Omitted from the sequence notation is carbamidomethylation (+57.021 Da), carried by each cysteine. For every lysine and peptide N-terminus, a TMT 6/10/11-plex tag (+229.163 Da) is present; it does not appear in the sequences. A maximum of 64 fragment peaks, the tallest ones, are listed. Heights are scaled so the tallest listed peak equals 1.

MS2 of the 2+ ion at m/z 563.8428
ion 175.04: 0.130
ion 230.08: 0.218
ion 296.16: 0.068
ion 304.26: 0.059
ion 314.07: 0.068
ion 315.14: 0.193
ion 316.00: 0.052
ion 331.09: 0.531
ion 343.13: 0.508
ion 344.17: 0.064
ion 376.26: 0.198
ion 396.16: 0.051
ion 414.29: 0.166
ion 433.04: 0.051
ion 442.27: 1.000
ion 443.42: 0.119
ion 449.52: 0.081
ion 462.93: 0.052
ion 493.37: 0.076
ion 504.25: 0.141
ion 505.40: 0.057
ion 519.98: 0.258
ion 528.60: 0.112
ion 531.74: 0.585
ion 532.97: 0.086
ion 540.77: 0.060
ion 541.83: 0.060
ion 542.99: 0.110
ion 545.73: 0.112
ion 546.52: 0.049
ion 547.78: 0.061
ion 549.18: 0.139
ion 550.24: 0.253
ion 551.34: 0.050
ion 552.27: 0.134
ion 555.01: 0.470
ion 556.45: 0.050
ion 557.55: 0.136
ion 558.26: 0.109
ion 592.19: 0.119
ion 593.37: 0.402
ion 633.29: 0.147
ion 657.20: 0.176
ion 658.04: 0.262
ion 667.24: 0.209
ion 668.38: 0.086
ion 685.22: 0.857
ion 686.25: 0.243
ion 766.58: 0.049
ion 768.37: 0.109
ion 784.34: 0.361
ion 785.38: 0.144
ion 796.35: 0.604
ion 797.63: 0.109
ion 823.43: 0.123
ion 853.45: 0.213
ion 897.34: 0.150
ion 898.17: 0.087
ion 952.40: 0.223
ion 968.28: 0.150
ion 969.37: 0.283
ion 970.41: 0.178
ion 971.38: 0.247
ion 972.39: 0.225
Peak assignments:
- y(1) +R, 175.04
- y(3) +GV, 331.09
- y(6) +PQE, 685.22
- y(7) +V, 784.34
- b(1) +L, 343.13
- b(2) +V, 442.27
- b(5) +PQE, 796.35
- b(6) +G, 853.45
- b(7) +V, 952.40
- y(3)-NH3, 314.07
- a(1), 315.14
- a(2), 414.29
- a(5), 768.37
- b(4) or y(6)-H2O, 667.24
- prec-H2O++, 555.01
- b(2) iso1, 443.42
- y(6) iso1, 686.25
- y(7) iso1, 785.38
Call: LVPQEGVR
Match confidence: very strong
PTMs: only the fixed ones
Calculated monoisotopic mass: 1125.6709 Da
Backbone bonds with an ion: 5 of 7
Protein: FHF complex subunit HOOK-interacting protein 1B (Fhip1b, Q3U2I3)
Residues: 655-662
Residues whose order the peaks leave open: P3-E5

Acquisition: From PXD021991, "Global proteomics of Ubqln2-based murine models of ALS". The study's record names Homo sapiens and Mus musculus. The sample: material: hippocampus; tmt channels: Ubqln2 knockout and wild type littermates mixed; method: TMT10-plex SPS-MS3, Orbitrap Fusion; fraction: 5. Protease: trypsin. Fragmentation was done with CID. Fragment m/z values are accurate only to about 0.5.